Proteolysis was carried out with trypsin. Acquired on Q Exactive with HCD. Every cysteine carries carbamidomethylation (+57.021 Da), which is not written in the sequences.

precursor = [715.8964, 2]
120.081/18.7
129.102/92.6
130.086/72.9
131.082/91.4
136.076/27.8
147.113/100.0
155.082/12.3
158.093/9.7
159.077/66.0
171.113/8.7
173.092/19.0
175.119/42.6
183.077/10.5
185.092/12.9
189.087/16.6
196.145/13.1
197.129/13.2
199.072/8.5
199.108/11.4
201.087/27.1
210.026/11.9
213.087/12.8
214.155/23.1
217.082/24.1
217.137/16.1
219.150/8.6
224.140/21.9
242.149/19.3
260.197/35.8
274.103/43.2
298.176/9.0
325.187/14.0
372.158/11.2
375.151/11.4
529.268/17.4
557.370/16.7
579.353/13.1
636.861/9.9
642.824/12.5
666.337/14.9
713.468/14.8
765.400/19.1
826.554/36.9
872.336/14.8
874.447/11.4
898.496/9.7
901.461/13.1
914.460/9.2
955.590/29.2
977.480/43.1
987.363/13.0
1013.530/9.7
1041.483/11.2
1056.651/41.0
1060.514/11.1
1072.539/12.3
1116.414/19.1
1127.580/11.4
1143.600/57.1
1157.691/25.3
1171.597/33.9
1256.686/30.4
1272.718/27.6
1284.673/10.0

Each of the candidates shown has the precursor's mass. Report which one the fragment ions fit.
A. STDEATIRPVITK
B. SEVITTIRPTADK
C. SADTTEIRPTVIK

Result: C, SADTTEIRPTVIK. How many b and y ions does each candidate match? 6 for A, 3 for B and 17 for C.

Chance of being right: 0.99
Ions assigned:
* 147.113 = y1 +K
* 260.197 = y2 +I
* 557.370 = y5 +PTV
* 713.468 = y6 +R
* 826.554 = y7 +I
* 955.590 = y8 +E
* 1056.651 = y9 +T
* 1157.691 = y10 +T
* 579.353 = y10²⁺
* 1272.718 = y11 +D
* 636.861 = y11²⁺
* 159.077 = b2 +SA
* 274.103 = b3 +D
* 375.151 = b4 +T
* 1072.539 = b10
* 1171.597 = b11 +V
* 1284.673 = b12 +I
* 129.102 = y1-H2O
* 130.086 = y1-NH3
* 131.082 = a2
* 1143.600 = a11
* 1256.686 = a12
* 171.113 = internal PT-CO
* 189.087 = internal DT-CO
* 199.072 = internal DT-H2O
* 199.108 = internal PT
* 217.082 = internal DT
* 298.176 = internal PTV